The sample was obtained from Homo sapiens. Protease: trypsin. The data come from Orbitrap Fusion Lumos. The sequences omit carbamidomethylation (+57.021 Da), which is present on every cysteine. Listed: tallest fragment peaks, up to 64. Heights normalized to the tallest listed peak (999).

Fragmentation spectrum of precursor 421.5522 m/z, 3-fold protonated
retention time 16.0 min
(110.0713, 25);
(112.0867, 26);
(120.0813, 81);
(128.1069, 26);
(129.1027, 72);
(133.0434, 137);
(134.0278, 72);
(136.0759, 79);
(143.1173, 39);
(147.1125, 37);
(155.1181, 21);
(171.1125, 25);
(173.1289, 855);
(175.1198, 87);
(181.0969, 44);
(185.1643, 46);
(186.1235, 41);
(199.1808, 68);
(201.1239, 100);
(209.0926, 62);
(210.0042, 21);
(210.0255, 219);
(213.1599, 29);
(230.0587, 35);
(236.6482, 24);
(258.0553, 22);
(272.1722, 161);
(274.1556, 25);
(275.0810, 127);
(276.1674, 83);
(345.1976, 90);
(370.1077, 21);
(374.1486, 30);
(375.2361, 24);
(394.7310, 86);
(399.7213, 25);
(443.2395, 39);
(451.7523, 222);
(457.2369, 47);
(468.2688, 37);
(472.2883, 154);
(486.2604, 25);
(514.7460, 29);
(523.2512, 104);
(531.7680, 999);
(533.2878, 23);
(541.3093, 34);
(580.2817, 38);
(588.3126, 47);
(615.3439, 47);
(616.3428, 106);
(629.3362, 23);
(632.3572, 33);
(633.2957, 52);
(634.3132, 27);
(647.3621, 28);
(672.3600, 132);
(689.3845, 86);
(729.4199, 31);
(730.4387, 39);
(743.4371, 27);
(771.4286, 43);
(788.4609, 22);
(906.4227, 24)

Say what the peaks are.
175.1198 = y1; 272.1722 = y2; 632.3572 = y5; 689.3845 = y6; 345.1976 = y6^2; 788.4609 = y7; 394.7310 = y7^2; 451.7523 = y8^2; 531.7680 = y9^2; 588.3126 = y10^2; 201.1239 = b2; 468.2688 = y4-NH3; 615.3439 = y5-NH3; 672.3600 = y6-NH3; 771.4286 = y7-NH3; 443.2395 = y8-NH3^2; 523.2512 = y9-NH3^2; 173.1289 = a2; 275.0810 = int. CN; 374.1486 = int. CNV; 112.0867 = imm R-NH3; 120.0813 = imm F; 133.0434 = imm C(cam)

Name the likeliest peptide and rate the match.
{"SLCNVGFGRPR": 0.99}

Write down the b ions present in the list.
b2.

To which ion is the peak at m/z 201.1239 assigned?
m/z 201.1239 represents b2, namely the first 2 residues (SL), charge 1+.

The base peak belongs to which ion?
The peak at m/z 531.7680 is assigned to y9^2, which represents the last 9 residues (CNVGFGRPR), charge 2+.